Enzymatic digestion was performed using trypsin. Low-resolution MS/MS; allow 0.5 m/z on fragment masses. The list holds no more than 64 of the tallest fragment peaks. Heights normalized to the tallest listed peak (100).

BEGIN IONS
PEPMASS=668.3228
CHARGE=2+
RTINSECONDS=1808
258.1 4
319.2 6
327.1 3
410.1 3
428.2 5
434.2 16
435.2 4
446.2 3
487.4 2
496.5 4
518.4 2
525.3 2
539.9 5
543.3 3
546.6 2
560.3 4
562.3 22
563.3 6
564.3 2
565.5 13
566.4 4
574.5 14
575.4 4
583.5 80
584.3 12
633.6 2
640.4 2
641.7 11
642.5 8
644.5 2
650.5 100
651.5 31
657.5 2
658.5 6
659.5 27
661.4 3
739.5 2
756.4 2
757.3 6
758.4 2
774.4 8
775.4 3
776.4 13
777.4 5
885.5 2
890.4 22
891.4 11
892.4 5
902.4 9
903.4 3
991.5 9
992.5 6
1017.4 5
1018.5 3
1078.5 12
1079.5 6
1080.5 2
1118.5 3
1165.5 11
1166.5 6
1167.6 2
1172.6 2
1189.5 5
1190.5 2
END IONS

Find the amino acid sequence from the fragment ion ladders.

The neutral mass calculated from the precursor m/z 668.3228 and charge 2+ is 1334.631 Da.

We read the y series from the C-terminus, starting from water plus a proton (19.018):
y ion 319.2: +300.2 = a gap that fits H + Y, or N + W (order open)
y ion 434.2: +115.0 = D
y ion 562.3: +128.1 = K/Q
y ion 661.4: +99.1 = V
y ion 776.4: +115.0 = D
y ion 890.4: +114.0 = N
y ion 991.5: +101.1 = T
y ion 1078.5: +87.0 = S
y ion 1165.5: +87.0 = S
Between the last y ion and the whole peptide (MH+): 170.1 = a gap that fits A + V, or G + L/I (order open)

b-ion series, N-terminus onward, starting at 1.007 (a proton):
b ion 258.1: +257.1 = a gap that fits A + W, or E + K/Q, or R + T (order open)
b ion 446.2: +188.1 = a gap that fits G + M, or S + T (order open)
b ion 560.3: +114.1 = N
b ion 774.4: +214.1 = a gap that fits D + V, or L/I + T (order open)
b ion 902.4: +128.0 = K/Q
b ion 1017.4: +115.0 = D
b ion 1118.5: +101.1 = T
b ion 1189.5: +71.0 = A
Last b ion to whole peptide (MH+, less water): 128.1 = K/Q

Sequence with mass gaps: {170.1}SSTNDV(K/Q)DTA(K/Q).

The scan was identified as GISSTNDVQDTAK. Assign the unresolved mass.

- GI: calculated 170.106, observed 170.1
Whole peptide: calculated 1334.631 Da, measured 1334.631.

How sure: 0.99
Annotated peaks:
319.2  y3
434.2  y4
562.3  y5
661.4  y6
776.4  y7
890.4  y8
991.5  y9
1078.5  y10
539.9  y10++
1165.5  y11
583.5  y11++
258.1  b3
446.2  b5
560.3  b6
774.4  b8
902.4  b9
1017.4  b10
1118.5  b11
1189.5  b12
327.1  b4-H2O
428.2  b5-H2O
543.3  b6-NH3
756.4  b8-H2O
757.3  b8-NH3
885.5  b9-NH3
1172.6  b12-NH3
659.5  precursor-H2O++
435.2  y4 isotope
563.3  y5 isotope
775.4  b8 isotope
777.4  y7 isotope
891.4  y8 isotope
903.4  b9 isotope
992.5  y9 isotope
1018.5  b10 isotope
1079.5  y10 isotope
1166.5  y11 isotope
1190.5  b12 isotope